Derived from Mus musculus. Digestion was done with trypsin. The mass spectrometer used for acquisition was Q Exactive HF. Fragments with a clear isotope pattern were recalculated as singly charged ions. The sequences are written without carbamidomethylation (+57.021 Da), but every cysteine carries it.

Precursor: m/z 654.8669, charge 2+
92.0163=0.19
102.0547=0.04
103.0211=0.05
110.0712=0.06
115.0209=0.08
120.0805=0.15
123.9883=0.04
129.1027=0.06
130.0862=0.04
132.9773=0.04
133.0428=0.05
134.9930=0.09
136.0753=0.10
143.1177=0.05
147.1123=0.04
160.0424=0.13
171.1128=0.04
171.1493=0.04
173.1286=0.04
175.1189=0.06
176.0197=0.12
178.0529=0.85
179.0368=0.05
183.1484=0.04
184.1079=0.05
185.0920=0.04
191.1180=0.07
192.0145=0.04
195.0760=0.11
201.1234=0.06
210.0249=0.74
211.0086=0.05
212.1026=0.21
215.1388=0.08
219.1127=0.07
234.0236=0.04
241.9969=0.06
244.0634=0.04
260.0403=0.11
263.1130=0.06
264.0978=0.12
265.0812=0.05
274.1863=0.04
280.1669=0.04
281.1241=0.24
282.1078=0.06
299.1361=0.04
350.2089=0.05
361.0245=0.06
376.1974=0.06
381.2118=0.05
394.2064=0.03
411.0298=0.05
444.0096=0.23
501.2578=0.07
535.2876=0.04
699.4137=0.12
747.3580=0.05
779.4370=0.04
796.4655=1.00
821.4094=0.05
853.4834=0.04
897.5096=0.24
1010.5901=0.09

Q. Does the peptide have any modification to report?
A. No.

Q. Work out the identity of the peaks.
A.
- y1+, 175.1189
- y6+, 699.4137
- y6++, 350.2089
- y7+, 796.4655
- y8+, 897.5096
- y9+, 1010.5901
- b2+, 212.1026
- b3+, 299.1361
- y7-NH3+, 779.4370
- b2-NH3+, 195.0760
- b3-H2O+, 281.1241
- b3-NH3+, 282.1078
- b4-H2O+, 394.2064
- a2+, 184.1079

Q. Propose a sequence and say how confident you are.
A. NPSLTPPVNITR (very strong)

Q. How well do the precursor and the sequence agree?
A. The error is -0.4 ppm, given a calculated m/z of 654.8672.

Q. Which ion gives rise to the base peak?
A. The signal at m/z 796.4655 is annotated y7+: the last 7 residues (PPVNITR), charge 1+.

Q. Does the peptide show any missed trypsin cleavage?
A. No site was missed.